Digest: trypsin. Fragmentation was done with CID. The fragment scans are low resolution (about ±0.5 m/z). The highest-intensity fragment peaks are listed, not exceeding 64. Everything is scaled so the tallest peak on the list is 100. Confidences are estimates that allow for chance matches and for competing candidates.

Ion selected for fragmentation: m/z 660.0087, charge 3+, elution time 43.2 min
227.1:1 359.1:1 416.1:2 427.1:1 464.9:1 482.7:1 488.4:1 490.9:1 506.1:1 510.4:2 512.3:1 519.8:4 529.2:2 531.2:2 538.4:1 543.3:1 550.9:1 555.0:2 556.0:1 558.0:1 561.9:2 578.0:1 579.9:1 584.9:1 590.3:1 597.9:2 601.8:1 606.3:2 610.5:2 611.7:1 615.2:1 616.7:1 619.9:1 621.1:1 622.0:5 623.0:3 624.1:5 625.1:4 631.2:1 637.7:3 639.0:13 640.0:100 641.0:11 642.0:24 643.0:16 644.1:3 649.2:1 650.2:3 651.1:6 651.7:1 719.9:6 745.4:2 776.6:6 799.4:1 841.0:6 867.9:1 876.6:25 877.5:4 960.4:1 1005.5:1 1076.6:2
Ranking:
* LLAEIEDRPAAAEEPEPK	confident
Calculated mass: 1977.0055 Da
Mass error: -0.6 ppm
Intensity explained: 16%
Backbone bonds with an ion: 5 of 17
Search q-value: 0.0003
Precursor neutral mass: 1977.004 Da
Order not fixed by the main ion series: E6-D7, R8-K18
Annotation: 510.4 [b9-H2O 2+]; 597.9 [y11 2+]; 719.9 [y13 2+]; 776.6 [y14 2+]; 841.0 [y15 2+]; 876.6 [y16 2+]